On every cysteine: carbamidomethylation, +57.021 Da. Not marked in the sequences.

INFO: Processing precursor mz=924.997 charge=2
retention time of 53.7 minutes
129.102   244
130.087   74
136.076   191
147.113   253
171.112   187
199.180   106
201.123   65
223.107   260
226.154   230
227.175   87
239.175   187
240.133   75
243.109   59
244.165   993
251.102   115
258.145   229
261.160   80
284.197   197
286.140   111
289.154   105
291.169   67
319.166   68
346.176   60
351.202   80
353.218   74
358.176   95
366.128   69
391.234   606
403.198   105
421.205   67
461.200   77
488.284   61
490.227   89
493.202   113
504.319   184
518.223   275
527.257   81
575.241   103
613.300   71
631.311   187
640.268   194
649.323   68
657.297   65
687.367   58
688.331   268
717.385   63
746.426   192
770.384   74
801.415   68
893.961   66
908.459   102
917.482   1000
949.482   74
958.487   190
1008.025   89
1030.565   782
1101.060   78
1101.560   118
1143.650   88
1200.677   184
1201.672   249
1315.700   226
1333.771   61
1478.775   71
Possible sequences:
* LGLSYDGLLGNNQIFPK 99%
Mods: none | Elemental formula: C85H133N21O25 | Matched intensity: 73% | Backbone bonds with an ion: 13 of 16 | From protein: Melanoma-associated antigen 4 (MAGEA4, P43358) | Residues: 183-199 | Neutral mass: 1847.979 Da | Order not shown by the fragments: L1-G2, G10-N11, N12-Q13
Peak labels: 917.48: y8+ | 244.17: y2+ | 1030.57: y9+ | 391.23: y3+ | 688.33: b7-H2O+ | 223.11: int(SY-CO) | 147.11: y1+ | 1201.67: y11+ isotope | 129.10: y1-H2O+ | 226.15: y2-H2O+ | 258.15: int(GLS) | 1315.70: y12+ | 284.20: b3+ | 746.43: y6+ | 136.08: imm. Y | 631.31: b6-H2O+ | 171.11: b2+ | 504.32: y4+ | 1200.68: y11+ | 251.10: int(SY) | 286.14: int(DGL) | 199.18: int(LL-CO) | 1143.65: y10+ | 227.18: int(LL) | 261.16: int(IF) | 240.13: int(GLS-H2O) | 130.09: y1-NH3+ | 353.22: b4-H2O+ | 1478.78: y13+ | 366.13: int(SYD) | 649.32: b6+ | 801.42: b8-H2O+ | 421.21: int(GLSY) | 201.12: int(LS) | 243.11: int(NQ)

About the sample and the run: This sample is of Homo sapiens origin. Fragment ions were generated by HCD.